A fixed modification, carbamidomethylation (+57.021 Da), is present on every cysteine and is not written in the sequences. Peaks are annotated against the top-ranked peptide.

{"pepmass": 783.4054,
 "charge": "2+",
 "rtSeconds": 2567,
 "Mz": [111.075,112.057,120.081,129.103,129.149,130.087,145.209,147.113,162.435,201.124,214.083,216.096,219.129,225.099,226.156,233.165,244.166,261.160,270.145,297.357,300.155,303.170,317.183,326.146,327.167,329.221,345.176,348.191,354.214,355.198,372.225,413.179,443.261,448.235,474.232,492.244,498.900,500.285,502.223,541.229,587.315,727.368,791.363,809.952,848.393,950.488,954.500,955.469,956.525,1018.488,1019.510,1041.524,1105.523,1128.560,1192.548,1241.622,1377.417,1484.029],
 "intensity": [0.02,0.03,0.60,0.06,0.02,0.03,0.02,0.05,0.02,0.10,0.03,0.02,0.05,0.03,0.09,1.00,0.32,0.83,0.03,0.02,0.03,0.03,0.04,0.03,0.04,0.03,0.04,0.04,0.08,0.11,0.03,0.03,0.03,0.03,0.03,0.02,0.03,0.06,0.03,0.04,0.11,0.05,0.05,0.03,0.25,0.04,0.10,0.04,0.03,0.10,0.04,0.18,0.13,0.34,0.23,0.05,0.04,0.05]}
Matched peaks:
147.113: y1 +K
244.166: y2 +P
372.225: y3 +Q
443.261: y4 +A
500.285: y5 +G
587.315: y6 +S
791.363: y8 +GM[+15.9949]
848.393: y9 +G
1018.488: y11 +GL
1105.523: y12 +S
1192.548: y13 +S
261.160: b2 +LF
129.103: y1-H2O
130.087: y1-NH3
226.156: y2-H2O
354.214: y3-H2O
355.198: y3-NH3
727.368: y8-CH4SO
954.500: y11-CH4SO
1128.560: y13-CH4SO
233.165: a2
201.124: int. IS
216.096: int. SGA
345.176: int. ISSG
348.191: int. FIS
120.081: imm F
Putative peptide: LFISSGLGGM[+15.9949]SGAQPK
Confidence in the match: 0.99
Alternative assignments: none in contention
Theoretical neutral mass: 1564.7919 Da
Share of listed intensity explained: 80%
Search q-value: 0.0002
Protein: Urocanate hydratase (hutU, S5ZXF6)
Measured neutral mass: 1564.796 Da

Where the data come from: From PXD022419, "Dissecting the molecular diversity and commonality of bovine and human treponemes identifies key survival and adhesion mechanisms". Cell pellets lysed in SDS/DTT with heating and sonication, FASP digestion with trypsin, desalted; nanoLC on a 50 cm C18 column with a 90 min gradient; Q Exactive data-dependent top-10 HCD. Recorded for this sample: organism: Treponema pedis; material: cell pellet. Protein digestion was performed with trypsin. Spectra were acquired on Q Exactive.